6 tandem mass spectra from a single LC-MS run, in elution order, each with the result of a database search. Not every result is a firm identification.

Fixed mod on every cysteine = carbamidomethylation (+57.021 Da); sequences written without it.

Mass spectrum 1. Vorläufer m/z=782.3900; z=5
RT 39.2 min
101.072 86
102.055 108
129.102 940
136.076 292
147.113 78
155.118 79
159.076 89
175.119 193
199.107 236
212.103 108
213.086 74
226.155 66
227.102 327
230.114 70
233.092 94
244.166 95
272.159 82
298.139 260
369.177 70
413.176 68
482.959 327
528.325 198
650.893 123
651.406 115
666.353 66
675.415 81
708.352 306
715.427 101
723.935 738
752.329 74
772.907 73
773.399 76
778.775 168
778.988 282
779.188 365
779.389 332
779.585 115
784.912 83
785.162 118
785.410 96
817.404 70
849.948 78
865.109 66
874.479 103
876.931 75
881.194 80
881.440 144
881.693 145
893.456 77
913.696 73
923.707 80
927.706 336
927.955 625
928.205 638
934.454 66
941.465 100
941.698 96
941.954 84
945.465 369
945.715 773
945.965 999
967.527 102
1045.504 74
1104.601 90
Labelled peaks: 175.12 -> y1; 1045.50 -> y8; 708.35 -> y18³⁺; 893.46 -> b16²⁺; 369.18 -> b4-NH3; 778.78 -> parent-H2O⁵⁺; 778.99 -> parent-NH3⁵⁺; 101.07 -> Q immonium; 102.06 -> E immonium; 779.19 -> parent-NH3⁵⁺ isotope; 779.39 -> parent-NH3⁵⁺ 2nd isotope; 779.59 -> parent-NH3⁵⁺ 3rd isotope
Possible sequences:
1. KAGEQQ[+0.9840]ETASRELVKEPARAGDRQPEWLEEQQGR - 0.25
2. KAGEQ[+0.9840]QETASRELVKEPARAGDRQPEWLEEQQGR - 0.25

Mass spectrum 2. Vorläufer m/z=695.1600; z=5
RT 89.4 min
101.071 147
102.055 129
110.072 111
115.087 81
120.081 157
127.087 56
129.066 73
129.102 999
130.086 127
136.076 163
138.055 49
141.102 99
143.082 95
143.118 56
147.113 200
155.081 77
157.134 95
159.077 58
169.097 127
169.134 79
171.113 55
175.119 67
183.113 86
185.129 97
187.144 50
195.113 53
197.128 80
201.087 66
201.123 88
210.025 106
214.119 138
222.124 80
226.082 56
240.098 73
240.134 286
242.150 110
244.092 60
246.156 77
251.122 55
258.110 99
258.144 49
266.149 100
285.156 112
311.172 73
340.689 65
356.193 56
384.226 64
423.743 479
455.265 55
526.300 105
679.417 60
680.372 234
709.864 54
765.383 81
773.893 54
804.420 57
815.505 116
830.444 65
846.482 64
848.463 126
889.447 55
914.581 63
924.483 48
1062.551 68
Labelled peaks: 147.11 -> y1; 846.48 -> y7; 423.74 -> y7²⁺; 1062.55 -> y9; 709.86 -> y12²⁺; 773.89 -> y13²⁺; 830.44 -> y14²⁺; 258.14 -> b2; 129.10 -> y1-H2O; 130.09 -> y1-NH3; 765.38 -> y13-NH3²⁺; 240.13 -> b2-H2O; 311.17 -> b3-H2O; 924.48 -> b8-H2O; 102.06 -> a1; 356.19 -> internal-IQN; 101.07 -> Q immonium
Possible sequences:
1. EKAENEKIQNEQLEKLQEQVTDLRSQNTK via the M+1 peak - 0.80

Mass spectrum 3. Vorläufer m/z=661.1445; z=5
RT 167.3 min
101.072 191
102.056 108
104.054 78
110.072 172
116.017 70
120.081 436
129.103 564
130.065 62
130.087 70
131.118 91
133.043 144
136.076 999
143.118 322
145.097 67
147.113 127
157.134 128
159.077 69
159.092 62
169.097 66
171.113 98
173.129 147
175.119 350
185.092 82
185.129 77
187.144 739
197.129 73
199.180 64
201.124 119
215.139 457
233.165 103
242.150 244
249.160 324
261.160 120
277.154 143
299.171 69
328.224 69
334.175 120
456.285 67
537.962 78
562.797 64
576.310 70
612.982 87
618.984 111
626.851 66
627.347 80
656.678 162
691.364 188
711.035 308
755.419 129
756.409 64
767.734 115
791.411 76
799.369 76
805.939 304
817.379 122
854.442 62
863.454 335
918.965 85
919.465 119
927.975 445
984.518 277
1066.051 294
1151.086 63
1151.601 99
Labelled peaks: 175.12 -> y1; 562.80 -> y9²⁺; 626.85 -> y10²⁺; 691.36 -> y11²⁺; 755.42 -> y12²⁺; 805.94 -> y13²⁺; 863.45 -> y14²⁺; 927.98 -> y15²⁺; 618.98 -> y15³⁺; 984.52 -> y16²⁺; 656.68 -> y16³⁺; 1066.05 -> y17²⁺; 711.04 -> y17³⁺; 1151.09 -> y19²⁺; 767.73 -> y19³⁺; 791.41 -> y20³⁺; 215.14 -> b2; 328.22 -> b3; 456.29 -> b4; 817.38 -> b8; 854.44 -> y14-H2O²⁺; 918.97 -> y15-H2O²⁺; 919.47 -> y15-NH3²⁺; 197.13 -> b2-H2O; 799.37 -> b8-H2O; 187.14 -> a2; 143.12 -> internal-GI-CO; 157.13 -> internal-LA-CO; 171.11 -> internal-GI; 173.13 -> internal-SI-CO; 185.13 -> internal-LA; 201.12 -> internal-SI; 242.15 -> internal-LQ; 249.16 -> internal-IY-CO; 277.15 -> internal-IY; 299.17 -> internal-LQG; 334.18 -> internal-GIY; 101.07 -> Q immonium; 102.06 -> E immonium; 104.05 -> M immonium; 133.04 -> C(cam) immonium; 136.08 -> Y immonium; 627.35 -> y10²⁺ isotope
Possible sequences:
1. TLLQGSGCLAGIYLEDTKEKVSIYEAMRR - 0.99
Theoretical neutral mass: 3300.6846 Da
Source protein: Plectin (PLEC, Q15149)
Taxon: Homo sapiens

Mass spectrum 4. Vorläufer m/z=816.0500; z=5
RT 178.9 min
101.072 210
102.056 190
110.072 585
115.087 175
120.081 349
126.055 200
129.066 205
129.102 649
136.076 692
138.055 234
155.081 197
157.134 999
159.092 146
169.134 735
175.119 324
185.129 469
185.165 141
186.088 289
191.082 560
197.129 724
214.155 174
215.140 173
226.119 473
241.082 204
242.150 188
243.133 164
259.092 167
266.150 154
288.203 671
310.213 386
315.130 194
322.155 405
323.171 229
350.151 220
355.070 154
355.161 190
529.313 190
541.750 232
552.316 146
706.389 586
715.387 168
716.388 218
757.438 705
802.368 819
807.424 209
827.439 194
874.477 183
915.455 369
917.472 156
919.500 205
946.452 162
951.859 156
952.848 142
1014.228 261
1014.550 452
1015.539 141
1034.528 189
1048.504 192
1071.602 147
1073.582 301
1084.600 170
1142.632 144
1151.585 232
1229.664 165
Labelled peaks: 175.12 -> y1; 757.44 -> y7; 1071.60 -> y10; 1142.63 -> y11; 1229.66 -> y12; 715.39 -> y14²⁺; 827.44 -> y16²⁺; 1073.58 -> y21²⁺; 919.50 -> y26³⁺; 951.86 -> y27³⁺; 1084.60 -> y31³⁺; 185.13 -> b2; 706.39 -> y14-H2O²⁺; 157.13 -> a2; 266.15 -> internal-PPA; 310.21 -> internal-PVL; 315.13 -> internal-EGQ; 101.07 -> Q immonium; 102.06 -> E immonium; 110.07 -> H immonium; 120.08 -> F immonium
Possible sequences:
1. AIEEGQPVLVSVPMRLPLPPAQVHSSLSAGEKPGFLAPR via the M+1 peak - 0.90
Theoretical neutral mass: 4074.2088 Da
Source protein: RAS protein activator like-3 (RASAL3, Q86YV0)
Taxon: Homo sapiens

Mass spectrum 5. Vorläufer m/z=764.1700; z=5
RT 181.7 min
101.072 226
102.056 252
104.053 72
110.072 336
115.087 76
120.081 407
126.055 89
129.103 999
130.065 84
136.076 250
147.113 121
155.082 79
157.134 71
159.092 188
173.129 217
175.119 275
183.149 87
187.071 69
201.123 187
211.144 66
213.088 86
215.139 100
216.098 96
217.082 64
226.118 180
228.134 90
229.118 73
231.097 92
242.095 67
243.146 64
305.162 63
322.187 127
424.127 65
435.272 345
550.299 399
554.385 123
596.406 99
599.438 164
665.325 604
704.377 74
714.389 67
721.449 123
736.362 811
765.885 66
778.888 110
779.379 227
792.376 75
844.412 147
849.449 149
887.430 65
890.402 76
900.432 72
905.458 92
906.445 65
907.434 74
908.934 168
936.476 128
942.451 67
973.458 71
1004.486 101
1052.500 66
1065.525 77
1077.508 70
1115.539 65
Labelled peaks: 175.12 -> y1; 322.19 -> y2; 435.27 -> y3; 550.30 -> y4; 665.33 -> y5; 736.36 -> y6; 849.45 -> y7; 936.48 -> y8; 1065.53 -> y9; 765.89 -> y13²⁺; 887.43 -> y15²⁺; 1115.54 -> y27³⁺; 243.15 -> b2; 844.41 -> b7; 778.89 -> b12²⁺; 908.93 -> b14²⁺; 305.16 -> y2-NH3; 942.45 -> y16-H2O²⁺; 226.12 -> b2-NH3; 900.43 -> b14-NH3²⁺; 173.13 -> internal-SL-CO; 187.07 -> internal-AD; 201.12 -> internal-SL; 213.09 -> internal-TE-H2O; 216.10 -> internal-NT; 217.08 -> internal-ES; 228.13 -> internal-VQ; 229.12 -> internal-EV; 231.10 -> internal-TE; 101.07 -> Q immonium; 102.06 -> E immonium; 104.05 -> M immonium; 110.07 -> H immonium; 120.08 -> F immonium; 159.09 -> W immonium
Possible sequences:
1. KNTELEEWLRQEMEVQN[+0.9840]QHAKEESLADDLFR - 0.50
2. KNTELEEWLRQEMEVQNQ[+0.9840]HAKEESLADDLFR - 0.30
3. KNTELEEWLRQEMEVQNQHAKEESLADDLFR via the M+1 peak - 0.05
4. KNTELEEWLRQEMEVQ[+0.9840]NQHAKEESLADDLFR - 0.05
Source protein: Nibrin (NBN, O60934)
Taxon: Homo sapiens

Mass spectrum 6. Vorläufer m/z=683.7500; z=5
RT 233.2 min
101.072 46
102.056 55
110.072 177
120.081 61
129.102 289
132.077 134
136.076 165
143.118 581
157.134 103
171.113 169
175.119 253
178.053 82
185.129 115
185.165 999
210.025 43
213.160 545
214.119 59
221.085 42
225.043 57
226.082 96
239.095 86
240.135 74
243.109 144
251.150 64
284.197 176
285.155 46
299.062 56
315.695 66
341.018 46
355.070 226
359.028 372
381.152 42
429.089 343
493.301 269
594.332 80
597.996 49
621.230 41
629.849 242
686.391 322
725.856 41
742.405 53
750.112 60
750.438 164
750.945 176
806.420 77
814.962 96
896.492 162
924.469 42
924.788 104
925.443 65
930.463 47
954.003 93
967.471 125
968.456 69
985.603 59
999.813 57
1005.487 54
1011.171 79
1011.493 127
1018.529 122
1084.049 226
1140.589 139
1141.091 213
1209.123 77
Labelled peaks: 175.12 -> y1; 315.70 -> y4²⁺; 985.60 -> y7; 493.30 -> y7²⁺; 594.33 -> y9²⁺; 629.85 -> y10²⁺; 686.39 -> y11²⁺; 750.44 -> y12²⁺; 814.96 -> y13²⁺; 896.49 -> y14²⁺; 598.00 -> y14³⁺; 954.00 -> y15²⁺; 1018.53 -> y16²⁺; 1084.05 -> y17²⁺; 1140.59 -> y18²⁺; 1209.12 -> y19²⁺; 806.42 -> y19³⁺; 930.46 -> y22³⁺; 213.16 -> b2; 284.20 -> b3; 742.41 -> y5-NH3; 185.17 -> a2; 143.12 -> internal-AV-CO; 157.13 -> internal-LA-CO; 171.11 -> internal-AV; 185.13 -> internal-LA; 214.12 -> internal-VN; 243.11 -> internal-NQ; 251.15 -> internal-HL; 285.16 -> internal-AVN; 381.15 -> internal-NEH; 101.07 -> Q immonium; 102.06 -> E immonium; 110.07 -> H immonium; 136.08 -> Y immonium; 750.95 -> y12²⁺ isotope; 1141.09 -> y18²⁺ isotope
Possible sequences:
1. VLAVNQENEHLMEDYEKLASDLLEWIRR via the M+1 peak - 0.90
Theoretical neutral mass: 3412.7085 Da
Source protein: Alpha-actinin-4 (ACTN4, O43707)
Taxon: Homo sapiens

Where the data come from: Sample from Homo sapiens. Recorded for this sample: material: peripheral blood mononuclear cells; treatment: inflammatory stimulation; extract: nuclear proteins; method: Q Exactive LC-MS/MS. Proteolysis: trypsin. The technique used to fragment the peptides was HCD.